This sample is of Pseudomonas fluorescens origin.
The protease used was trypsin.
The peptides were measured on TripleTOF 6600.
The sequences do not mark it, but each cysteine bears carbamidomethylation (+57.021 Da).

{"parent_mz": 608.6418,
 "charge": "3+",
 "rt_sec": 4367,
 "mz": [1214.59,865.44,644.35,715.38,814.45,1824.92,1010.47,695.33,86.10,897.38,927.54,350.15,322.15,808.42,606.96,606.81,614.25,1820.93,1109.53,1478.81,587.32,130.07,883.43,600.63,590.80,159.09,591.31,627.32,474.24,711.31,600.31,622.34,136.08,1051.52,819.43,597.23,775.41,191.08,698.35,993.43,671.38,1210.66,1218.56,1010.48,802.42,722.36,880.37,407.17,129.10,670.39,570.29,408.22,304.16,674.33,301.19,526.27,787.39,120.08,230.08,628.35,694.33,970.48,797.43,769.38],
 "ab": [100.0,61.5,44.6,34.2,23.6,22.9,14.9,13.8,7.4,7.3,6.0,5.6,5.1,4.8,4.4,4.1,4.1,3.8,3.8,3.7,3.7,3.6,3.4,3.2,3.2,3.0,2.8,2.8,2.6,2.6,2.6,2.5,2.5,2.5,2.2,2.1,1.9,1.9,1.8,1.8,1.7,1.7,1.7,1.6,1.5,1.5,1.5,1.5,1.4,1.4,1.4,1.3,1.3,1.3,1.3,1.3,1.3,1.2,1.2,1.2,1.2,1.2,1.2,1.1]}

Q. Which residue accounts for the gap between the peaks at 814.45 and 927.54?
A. Measured gap 113.09 versus residue mass 113.08: a match to leucine or isoleucine (L/I).

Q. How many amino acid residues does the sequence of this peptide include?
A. Length: 17 residues.

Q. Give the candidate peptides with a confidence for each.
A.
1) AQGDNQPWLVAGIRQNG (almost certain)

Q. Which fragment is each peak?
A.
474.24	y4
587.32	y5
644.35	y6
715.38	y7
814.45	y8
927.54	y9
1210.66	y11
614.25	b6
711.31	b7
897.38	b8
1010.47	b9
1109.53	b10
570.29	y5-NH3
627.32	y6-NH3
698.35	y7-NH3
797.43	y8-NH3
775.41	y14-H2O(2+)
597.23	b6-NH3
880.37	b8-NH3
993.43	b9-NH3
86.10	Imm-L/I
159.09	Imm-W

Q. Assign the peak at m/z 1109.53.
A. The signal at m/z 1109.53 is annotated b10: the first 10 residues (AQGDNQPWLV), charge 1+.

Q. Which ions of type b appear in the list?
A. b6, b7, b8, b9 and b10.

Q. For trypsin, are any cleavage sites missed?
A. 1 missed, following R14.

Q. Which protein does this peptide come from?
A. Uncharacterized protein (PS683_01931, A0A5E6MSH2), residues 273 to 289; the same sequence is also encoded elsewhere (other genes: 6).